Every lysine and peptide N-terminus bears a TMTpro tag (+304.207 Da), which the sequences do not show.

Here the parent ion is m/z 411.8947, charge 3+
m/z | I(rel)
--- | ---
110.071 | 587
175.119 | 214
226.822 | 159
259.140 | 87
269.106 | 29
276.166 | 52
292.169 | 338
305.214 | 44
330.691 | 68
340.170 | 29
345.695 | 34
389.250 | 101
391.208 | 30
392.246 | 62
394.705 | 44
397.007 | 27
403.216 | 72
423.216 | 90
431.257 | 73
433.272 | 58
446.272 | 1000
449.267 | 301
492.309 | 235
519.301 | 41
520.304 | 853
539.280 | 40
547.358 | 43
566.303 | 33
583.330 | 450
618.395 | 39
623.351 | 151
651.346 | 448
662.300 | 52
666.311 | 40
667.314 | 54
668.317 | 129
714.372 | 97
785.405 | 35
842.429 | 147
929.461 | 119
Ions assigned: 110.071 = Imm-H | 175.119 = y1 | 259.140 = y2-NH3 | 269.106 = internal-MH | 276.166 = y2 | 292.169 = y5++ | 305.214 = cleaved tag | 389.250 = y3 | 392.246 = b1 | 394.705 = b5++ | 423.216 = b6++ | 431.257 = b2-H2O | 446.272 = y4 | 449.267 = b2 | 492.309 = a3 | 520.304 = b3 | 566.303 = y5-NH3 | 583.330 = y5 | 623.351 = a4 | 651.346 = b4 | 714.372 = y6 | 785.405 = y7 | 842.429 = y8
Matches:
1) SGAMHGLTR | 99%
Modified residues: only the fixed ones
Formula: C45[13C]7H89N15[15N]2O15S
Precursor mass error: +0.2 ppm
Explained intensity: 84%
Bonds covered: 8 of 8
From protein: Threonine--tRNA ligase (thrS, Q6MML0)
Protein positions: 375-383
Taxon: Bdellovibrio bacteriovorus
Observed mass: 1232.662 Da

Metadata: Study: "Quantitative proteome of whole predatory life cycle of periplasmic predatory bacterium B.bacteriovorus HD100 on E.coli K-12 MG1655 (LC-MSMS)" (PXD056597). The sample was obtained from Bdellovibrio bacteriovorus HD100. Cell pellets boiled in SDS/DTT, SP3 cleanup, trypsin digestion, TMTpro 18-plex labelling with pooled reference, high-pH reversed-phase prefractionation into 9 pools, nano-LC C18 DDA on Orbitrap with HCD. Sample conditions: strain: HD100 and K-12 MG1655; material: cell pellet; genotype: wild type; medium: Ca/HEPES buffer. Enzymatic digestion was performed using trypsin. Spectrometer: Orbitrap Fusion Lumos.